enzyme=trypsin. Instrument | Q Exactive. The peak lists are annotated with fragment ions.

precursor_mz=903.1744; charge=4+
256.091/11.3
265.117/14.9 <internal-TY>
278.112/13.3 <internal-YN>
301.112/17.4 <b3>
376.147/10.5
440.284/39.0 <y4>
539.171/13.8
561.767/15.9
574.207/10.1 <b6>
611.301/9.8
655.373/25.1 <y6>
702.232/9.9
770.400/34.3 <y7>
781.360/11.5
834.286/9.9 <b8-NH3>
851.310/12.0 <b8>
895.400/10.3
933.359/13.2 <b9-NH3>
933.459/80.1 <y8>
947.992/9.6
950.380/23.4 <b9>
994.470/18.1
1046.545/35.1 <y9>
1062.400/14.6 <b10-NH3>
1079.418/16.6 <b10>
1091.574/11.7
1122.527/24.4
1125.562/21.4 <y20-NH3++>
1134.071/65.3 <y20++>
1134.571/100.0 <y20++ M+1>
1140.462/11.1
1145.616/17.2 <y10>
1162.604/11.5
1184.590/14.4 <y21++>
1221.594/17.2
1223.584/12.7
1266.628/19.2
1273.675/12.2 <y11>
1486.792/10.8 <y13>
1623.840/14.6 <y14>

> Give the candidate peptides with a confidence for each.
DNADGTYNVEYTPFENGVHNVQVLYDNTPVPK (prob. 99%)

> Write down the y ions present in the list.
y4, y6, y7, y8, y9, y10, y11, y13, y14, y20 and y21.

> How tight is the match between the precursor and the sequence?
Referenced to the computed m/z of 903.1747, the error is -0.3 ppm.

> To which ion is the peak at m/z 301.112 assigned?
The peak at m/z 301.112 is the ion b3, which here means the first 3 residues (DNA), charge 1+.